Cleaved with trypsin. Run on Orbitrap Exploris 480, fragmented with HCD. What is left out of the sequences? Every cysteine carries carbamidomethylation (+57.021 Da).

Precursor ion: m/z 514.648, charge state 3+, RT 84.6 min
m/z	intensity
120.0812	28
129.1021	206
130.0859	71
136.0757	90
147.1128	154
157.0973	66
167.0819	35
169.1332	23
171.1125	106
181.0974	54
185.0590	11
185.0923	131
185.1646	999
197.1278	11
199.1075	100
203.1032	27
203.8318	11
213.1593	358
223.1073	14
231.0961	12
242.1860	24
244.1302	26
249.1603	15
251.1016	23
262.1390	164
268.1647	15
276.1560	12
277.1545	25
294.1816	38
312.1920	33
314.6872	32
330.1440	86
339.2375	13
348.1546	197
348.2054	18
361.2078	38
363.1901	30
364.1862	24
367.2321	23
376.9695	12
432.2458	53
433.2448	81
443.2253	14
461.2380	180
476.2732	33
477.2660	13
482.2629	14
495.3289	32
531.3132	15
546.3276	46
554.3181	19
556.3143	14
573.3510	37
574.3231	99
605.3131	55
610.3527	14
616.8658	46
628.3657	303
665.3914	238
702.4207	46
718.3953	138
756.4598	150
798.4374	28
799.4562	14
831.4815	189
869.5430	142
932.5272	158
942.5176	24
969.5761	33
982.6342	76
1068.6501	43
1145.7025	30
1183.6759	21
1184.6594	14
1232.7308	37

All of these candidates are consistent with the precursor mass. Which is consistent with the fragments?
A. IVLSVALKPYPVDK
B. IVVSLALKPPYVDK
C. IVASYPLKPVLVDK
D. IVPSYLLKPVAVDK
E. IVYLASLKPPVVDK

D, sequence IVPSYLLKPVAVDK. Count of matched b and y ions: 5 for A, 5 for B, 8 for C, 16 for D and 5 for E.

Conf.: almost certain, 99%
Fragment ions: [(129.1021, "y1-H2O"), (130.0859, "y1-NH3"), (136.0757, "Imm-Y"), (147.1128, "y1"), (157.0973, "internal PS-CO"), (167.0819, "internal PS-H2O"), (169.1332, "internal VP-CO"), (171.1125, "internal VA"), (185.0923, "internal PS"), (185.1646, "a2"), (197.1278, "internal VP"), (213.1593, "b2"), (223.1073, "internal SY-CO"), (242.1860, "internal LK"), (244.1302, "y2-H2O"), (249.1603, "internal YL-CO"), (251.1016, "internal SY"), (262.1390, "y2"), (268.1647, "internal PVA"), (277.1545, "internal YL"), (314.6872, "y6^2"), (330.1440, "internal PSY-H2O"), (339.2375, "internal LKP"), (348.1546, "internal PSY"), (361.2078, "y3"), (364.1862, "internal SYL"), (367.2321, "internal PVAV"), (432.2458, "y4"), (461.2380, "internal PSYL"), (482.2629, "internal PVAVD"), (531.3132, "y5"), (573.3510, "y10^2"), (574.3231, "internal PSYLL"), (610.3527, "y6-H2O"), (616.8658, "y11^2"), (628.3657, "y6"), (665.3914, "y12^2"), (702.4207, "internal PSYLLK"), (756.4598, "y7"), (869.5430, "y8"), (982.6342, "y9"), (1145.7025, "y10"), (1232.7308, "y11")]